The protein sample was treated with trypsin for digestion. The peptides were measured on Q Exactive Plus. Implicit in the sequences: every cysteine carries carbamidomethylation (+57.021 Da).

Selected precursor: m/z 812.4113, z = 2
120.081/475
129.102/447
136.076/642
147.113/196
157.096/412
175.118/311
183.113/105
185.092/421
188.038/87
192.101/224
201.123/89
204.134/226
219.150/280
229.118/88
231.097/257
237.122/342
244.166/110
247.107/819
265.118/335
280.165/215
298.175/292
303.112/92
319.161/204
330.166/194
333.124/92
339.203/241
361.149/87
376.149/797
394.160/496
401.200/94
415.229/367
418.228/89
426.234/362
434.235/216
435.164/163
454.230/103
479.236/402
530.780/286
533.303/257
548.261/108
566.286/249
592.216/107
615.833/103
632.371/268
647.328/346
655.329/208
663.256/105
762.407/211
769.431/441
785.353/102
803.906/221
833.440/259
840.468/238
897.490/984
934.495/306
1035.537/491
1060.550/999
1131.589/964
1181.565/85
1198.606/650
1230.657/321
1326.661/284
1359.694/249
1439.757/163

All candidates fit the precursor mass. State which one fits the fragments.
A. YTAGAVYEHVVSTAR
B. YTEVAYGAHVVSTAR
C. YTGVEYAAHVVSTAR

B, which is YTEVAYGAHVVSTAR. Matched fragment ions of the b and y series: 7 for A, 15 for B and 8 for C.

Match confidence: 99%
Ion assignments:
* 175.118 = y1 +R
* 434.235 = y4 +STA
* 533.303 = y5 +V
* 632.371 = y6 +V
* 769.431 = y7 +H
* 840.468 = y8 +A
* 897.490 = y9 +G
* 1060.550 = y10 +Y
* 530.780 = y10²⁺
* 1131.589 = y11 +A
* 1230.657 = y12 +V
* 615.833 = y12²⁺
* 1359.694 = y13 +E
* 265.118 = b2 +YT
* 394.160 = b3 +E
* 247.107 = b2-H2O
* 376.149 = b3-H2O
* 237.122 = a2
* 201.123 = internal EV-CO
* 229.118 = internal EV
* 231.097 = internal TE
* 330.166 = internal TEV
* 401.200 = internal TEVA
* 136.076 = imm. Y